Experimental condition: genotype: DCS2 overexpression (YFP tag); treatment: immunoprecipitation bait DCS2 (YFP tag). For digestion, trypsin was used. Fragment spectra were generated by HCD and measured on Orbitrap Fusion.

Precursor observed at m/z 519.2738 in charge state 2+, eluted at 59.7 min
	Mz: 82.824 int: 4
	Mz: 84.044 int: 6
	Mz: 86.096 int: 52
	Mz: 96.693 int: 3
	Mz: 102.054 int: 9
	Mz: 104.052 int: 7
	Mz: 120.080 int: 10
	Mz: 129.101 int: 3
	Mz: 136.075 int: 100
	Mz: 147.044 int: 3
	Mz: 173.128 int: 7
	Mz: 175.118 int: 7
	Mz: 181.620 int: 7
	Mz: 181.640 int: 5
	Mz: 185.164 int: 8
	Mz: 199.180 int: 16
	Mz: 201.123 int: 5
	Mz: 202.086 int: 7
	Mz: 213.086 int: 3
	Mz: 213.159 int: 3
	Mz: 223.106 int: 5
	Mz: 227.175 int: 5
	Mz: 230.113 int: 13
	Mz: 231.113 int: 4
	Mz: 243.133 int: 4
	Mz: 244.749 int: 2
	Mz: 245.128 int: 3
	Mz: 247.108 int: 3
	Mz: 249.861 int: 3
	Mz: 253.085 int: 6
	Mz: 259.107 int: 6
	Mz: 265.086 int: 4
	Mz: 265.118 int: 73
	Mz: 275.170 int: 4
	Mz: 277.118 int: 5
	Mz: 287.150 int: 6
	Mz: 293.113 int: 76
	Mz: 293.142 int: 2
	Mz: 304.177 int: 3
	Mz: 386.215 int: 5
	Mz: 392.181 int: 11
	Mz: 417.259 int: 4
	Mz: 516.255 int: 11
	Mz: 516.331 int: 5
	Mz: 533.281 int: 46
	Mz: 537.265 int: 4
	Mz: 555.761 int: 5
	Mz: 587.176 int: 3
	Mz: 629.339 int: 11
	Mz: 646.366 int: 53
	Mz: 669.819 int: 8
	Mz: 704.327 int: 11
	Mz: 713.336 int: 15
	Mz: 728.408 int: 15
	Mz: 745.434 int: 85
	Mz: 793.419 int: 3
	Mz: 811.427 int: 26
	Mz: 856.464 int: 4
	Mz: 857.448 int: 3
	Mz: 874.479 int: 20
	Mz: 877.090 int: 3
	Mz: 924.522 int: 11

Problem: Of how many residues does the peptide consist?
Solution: 8 amino acid residues.

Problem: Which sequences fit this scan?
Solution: YEVIFRPN [firm]

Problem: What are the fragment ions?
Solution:
136.075	Y immonium
745.434	y6
293.113	b2
265.118	a2
646.366	y5
86.096	L/I immonium
533.281	y4
874.479	y7
728.408	y6-NH3
230.113	y2
629.339	y5-NH3
516.255	y4-NH3
392.181	b3
120.080	F immonium
102.054	E immonium
185.164	internal VI-CO
84.044	E-H2O immonium
516.331	internal VIFR
386.215	y3
417.259	internal IFR
856.464	y7-H2O
857.448	y7-NH3
213.086	y2-NH3
213.159	internal VI
304.177	internal FR

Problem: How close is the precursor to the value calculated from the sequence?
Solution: Compared with the calculated m/z (519.2744), the error amounts to -1.1 ppm.

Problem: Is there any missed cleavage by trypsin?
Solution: Zero missed sites.

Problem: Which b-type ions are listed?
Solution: b2 and b3.